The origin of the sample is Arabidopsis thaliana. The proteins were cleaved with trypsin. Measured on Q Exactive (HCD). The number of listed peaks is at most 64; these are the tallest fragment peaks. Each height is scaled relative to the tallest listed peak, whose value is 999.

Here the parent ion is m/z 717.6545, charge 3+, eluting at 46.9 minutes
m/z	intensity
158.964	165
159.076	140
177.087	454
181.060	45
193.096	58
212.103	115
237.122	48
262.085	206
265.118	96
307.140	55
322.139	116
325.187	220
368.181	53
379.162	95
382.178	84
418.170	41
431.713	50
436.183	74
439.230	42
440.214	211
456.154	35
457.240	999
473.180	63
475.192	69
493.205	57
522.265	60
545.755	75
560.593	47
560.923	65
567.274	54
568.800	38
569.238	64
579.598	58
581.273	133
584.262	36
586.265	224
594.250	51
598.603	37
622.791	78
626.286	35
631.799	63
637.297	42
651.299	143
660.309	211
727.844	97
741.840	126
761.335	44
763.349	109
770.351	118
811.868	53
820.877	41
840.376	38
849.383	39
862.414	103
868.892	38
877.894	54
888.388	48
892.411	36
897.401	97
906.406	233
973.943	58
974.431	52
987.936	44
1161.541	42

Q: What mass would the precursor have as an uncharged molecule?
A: In daltons, 2149.942, from (m/z − 1.00728) × 3.

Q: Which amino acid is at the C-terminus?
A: G = glycine.

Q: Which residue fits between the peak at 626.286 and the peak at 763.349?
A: Gap of 137.063 observed, consistent with residue mass 137.059 for histidine (H).

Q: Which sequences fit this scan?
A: TTAHNTHVGGGGATGYGTGGGYTG - 99%

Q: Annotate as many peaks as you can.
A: 159.08 -> y2-H2O+, 177.09 -> y2+, 237.12 -> internal YT-CO, 265.12 -> internal YT, 322.14 -> y3-H2O+, 379.16 -> y4-H2O+, 382.18 -> b7++, 431.71 -> b8++, 436.18 -> y5-H2O+, 493.21 -> y6-H2O+, 545.76 -> b12++, 581.27 -> b13++, 594.25 -> y7-H2O+, 622.79 -> b14-H2O++, 626.29 -> b6+, 631.80 -> b14++, 651.30 -> b15-H2O++, 660.31 -> b15++, 741.84 -> b16++, 763.35 -> b7+, 770.35 -> b17++, 811.87 -> b18-H2O++, 820.88 -> b18++, 840.38 -> b19-H2O++, 849.38 -> b19++, 862.41 -> b8+, 868.89 -> b20-H2O++, 877.89 -> b20++, 897.40 -> b21-H2O++, 906.41 -> b21++, 987.94 -> b22++, 1161.54 -> b13+

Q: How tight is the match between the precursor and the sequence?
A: A theoretical m/z of 717.6544 puts the error at +0.2 ppm.

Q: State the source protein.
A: Late embryogenesis abundant protein 46 (LEA46, Q9FG31), residues 135 to 158.

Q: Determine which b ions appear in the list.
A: b6, b7, b8, b12, b13, b14, b15, b16, b17, b18, b19, b20, b21 and b22.